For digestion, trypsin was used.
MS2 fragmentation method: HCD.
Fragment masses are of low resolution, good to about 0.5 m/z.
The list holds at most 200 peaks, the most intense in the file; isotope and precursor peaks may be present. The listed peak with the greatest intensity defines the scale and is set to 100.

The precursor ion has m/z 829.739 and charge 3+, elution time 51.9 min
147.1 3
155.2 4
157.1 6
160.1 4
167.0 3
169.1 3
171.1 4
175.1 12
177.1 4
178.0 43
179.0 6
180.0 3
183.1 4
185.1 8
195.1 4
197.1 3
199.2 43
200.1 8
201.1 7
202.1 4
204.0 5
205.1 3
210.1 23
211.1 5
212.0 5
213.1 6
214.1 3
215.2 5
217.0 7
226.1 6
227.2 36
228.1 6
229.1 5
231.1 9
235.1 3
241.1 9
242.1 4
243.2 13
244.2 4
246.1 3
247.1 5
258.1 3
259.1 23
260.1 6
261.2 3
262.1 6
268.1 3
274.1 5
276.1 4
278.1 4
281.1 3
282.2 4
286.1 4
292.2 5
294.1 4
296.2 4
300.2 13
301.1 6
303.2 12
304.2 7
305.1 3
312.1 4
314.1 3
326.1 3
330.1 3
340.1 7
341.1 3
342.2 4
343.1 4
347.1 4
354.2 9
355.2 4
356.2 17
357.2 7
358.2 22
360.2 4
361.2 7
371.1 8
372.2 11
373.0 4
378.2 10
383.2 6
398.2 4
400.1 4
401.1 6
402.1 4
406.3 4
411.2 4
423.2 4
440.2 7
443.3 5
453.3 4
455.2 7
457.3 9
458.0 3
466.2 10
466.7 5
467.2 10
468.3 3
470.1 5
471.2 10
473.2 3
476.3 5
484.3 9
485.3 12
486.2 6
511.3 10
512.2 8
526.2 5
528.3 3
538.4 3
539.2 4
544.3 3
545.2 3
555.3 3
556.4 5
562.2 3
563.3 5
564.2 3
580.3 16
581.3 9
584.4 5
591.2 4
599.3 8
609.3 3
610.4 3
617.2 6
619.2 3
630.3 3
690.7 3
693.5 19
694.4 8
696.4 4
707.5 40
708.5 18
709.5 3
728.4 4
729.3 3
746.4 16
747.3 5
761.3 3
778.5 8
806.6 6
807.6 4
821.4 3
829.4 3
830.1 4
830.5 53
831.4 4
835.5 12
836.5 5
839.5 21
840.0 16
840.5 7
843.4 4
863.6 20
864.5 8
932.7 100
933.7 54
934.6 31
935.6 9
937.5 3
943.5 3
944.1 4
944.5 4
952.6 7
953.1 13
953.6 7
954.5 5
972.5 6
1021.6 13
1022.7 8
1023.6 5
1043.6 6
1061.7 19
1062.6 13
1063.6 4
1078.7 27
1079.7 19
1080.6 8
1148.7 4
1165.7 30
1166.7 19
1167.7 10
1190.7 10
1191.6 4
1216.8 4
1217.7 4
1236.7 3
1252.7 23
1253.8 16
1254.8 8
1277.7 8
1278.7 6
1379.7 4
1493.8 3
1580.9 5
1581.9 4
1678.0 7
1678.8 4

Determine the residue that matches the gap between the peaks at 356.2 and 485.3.
Gap of 129.1 observed, consistent with residue mass 129.0 for glutamate (E).

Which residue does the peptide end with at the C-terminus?
Arginine (R).

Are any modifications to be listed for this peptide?
No, none to report.

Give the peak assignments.
| m/z | ion |
|---|---|
| 175.1 | y1+ |
| 303.2 | y3+ |
| 511.3 | y5+ |
| 707.5 | y7+ |
| 354.2 | y7++ |
| 835.5 | y9+ |
| 932.7 | y10+ |
| 1061.7 | y11+ |
| 1190.7 | y12+ |
| 1277.7 | y13+ |
| 1493.8 | y15+ |
| 1580.9 | y16+ |
| 1678.0 | y17+ |
| 839.5 | y17++ |
| 227.2 | b2+ |
| 356.2 | b3+ |
| 485.3 | b4+ |
| 584.4 | b5+ |
| 199.2 | a2+ |
| 457.3 | a4+ |
| 467.2 | y10++ or b4-H2O+ |
| 708.5 | y7+ isotope |
| 836.5 | y9+ isotope |
| 933.7 | y10+ isotope |
| 1062.6 | y11+ isotope |
| 1191.6 | y12+ isotope |
| 1278.7 | y13+ isotope |
| 1581.9 | y16+ isotope |
| 1678.8 | y17+ isotope |

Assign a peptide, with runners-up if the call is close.
LLEEVPEPSDTSEEPGAPVAHGAR
Est. probability: 99%
Other possibilities: nothing close

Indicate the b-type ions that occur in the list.
b2, b3, b4 and b5.

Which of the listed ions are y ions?
y1, y3, y5, y7, y9, y10, y11, y12, y13, y15, y16 and y17.

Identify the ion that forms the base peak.
The peak at m/z 932.7 belongs to y10+, i.e. the last 10 residues (PGAPVAHGAR), charge 1+.